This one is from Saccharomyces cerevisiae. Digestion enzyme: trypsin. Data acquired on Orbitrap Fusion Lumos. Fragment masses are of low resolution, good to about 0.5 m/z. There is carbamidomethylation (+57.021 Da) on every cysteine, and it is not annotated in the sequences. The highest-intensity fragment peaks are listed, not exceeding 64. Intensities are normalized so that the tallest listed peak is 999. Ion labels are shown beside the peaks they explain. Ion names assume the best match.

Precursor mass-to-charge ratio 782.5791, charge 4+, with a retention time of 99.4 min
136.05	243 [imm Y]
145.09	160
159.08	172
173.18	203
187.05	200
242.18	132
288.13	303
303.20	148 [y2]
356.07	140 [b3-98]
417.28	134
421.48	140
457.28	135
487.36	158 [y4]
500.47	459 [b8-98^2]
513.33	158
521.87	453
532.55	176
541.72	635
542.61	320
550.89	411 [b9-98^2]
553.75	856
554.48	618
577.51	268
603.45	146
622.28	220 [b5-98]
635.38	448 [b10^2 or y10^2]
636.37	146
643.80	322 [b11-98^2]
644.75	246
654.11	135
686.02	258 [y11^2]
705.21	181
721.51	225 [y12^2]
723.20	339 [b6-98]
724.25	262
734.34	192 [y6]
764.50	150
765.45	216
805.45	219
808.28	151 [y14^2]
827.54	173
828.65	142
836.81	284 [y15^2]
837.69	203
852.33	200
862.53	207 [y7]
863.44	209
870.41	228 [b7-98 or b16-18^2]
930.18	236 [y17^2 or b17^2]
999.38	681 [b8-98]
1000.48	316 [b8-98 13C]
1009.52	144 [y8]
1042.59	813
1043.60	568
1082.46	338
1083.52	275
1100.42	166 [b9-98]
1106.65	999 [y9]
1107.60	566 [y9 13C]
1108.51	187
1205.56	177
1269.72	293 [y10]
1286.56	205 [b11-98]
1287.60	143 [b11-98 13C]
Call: [Acetyl]-S[Phospho]DEEHTFETADAGSSATYPM[Oxidation]QCSALRK
Match probability: 0.98
Modifications: acetylation on the N-terminus, phosphorylation on S1 and oxidation on M20
Calculated monoisotopic mass: 3126.2584 Da
Mass error: +9.2 ppm
Explained intensity: 45%
Cleavages seen: 11 of 26
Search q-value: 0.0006
Organism: Saccharomyces cerevisiae